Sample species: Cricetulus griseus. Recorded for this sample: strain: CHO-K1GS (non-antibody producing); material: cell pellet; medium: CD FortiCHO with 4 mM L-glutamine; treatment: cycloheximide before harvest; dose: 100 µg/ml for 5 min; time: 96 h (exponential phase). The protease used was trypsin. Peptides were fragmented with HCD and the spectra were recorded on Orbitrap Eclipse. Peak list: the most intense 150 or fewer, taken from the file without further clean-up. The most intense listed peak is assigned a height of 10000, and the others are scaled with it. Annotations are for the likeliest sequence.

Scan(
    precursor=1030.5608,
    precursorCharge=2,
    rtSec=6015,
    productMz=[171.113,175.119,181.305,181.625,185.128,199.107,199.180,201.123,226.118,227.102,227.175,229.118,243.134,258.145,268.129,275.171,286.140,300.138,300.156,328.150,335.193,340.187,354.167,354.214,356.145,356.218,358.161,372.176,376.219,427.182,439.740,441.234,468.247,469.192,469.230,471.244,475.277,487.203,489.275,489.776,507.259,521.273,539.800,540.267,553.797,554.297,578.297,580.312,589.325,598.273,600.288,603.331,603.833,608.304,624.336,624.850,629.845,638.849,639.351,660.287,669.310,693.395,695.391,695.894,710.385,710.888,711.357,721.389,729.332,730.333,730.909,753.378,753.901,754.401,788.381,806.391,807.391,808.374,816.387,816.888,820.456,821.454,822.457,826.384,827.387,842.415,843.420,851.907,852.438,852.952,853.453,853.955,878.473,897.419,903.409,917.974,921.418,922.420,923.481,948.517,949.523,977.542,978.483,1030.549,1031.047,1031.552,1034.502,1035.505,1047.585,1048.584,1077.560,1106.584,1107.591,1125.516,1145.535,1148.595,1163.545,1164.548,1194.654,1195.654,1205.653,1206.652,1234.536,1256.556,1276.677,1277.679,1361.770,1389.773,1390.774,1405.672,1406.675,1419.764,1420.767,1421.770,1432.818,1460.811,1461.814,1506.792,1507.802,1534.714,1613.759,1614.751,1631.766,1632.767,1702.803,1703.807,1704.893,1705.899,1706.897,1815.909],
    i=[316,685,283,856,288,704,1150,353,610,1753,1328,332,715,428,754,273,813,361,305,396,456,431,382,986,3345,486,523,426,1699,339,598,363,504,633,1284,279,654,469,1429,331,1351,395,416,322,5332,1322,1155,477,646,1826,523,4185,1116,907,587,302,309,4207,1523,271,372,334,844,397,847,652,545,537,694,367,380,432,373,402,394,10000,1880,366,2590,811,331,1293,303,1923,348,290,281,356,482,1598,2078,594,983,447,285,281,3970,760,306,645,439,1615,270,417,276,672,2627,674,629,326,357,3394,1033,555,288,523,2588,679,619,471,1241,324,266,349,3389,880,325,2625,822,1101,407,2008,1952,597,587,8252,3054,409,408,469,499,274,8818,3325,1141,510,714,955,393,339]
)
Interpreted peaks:
335.193  y3
521.273  y4
608.304  y5
721.389  y6
820.456  y7
948.517  y8
1047.585  y9
1194.654  y10
1419.764  y12
710.385  y12^2
1506.792  y13
753.901  y13^2
1704.893  y15
852.952  y15^2
227.175  b2
356.218  b3
199.180  a2
710.888  y12^2 isotope
754.401  y13^2 isotope
853.453  y15^2 isotope
853.955  y15^2 2nd isotope
949.523  y8 isotope
1048.584  y9 isotope
1195.654  y10 isotope
1420.767  y12 isotope
1421.770  y12 2nd isotope
1507.802  y13 isotope
1705.899  y15 isotope
1706.897  y15 2nd isotope
Interpretation: LIEPTSPQFVQVLSWTSK
Assignment confidence: fairly confident
Alternatives: none found
Formula: C96H150N22O28
Precursor error: +3.9 ppm
Intensity explained: 14%
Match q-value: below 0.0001
Measured neutral mass: 2059.107 Da
Order not fixed by the main ion series: P4-T5, P7-Q8, T16-K18
Probable second peptide in the scan: KGPAPELQGVEVALAPEELELDPMAMTQK, charge 3, m/z 1031.20; its peaks: y2 275.171, b4 354.214, y3 376.219, y4 507.259, y5 578.297, b6 580.312, b7 693.395, y7 806.391, b8 821.454, b9 878.473, y8 921.418, b10 977.542, y9 1034.502, b11 1106.584, y10 1163.545, b12 1205.653, b14 1389.773, y12 1405.672, b15 1460.811, y13 1534.714, y14 1631.766, y15 1702.803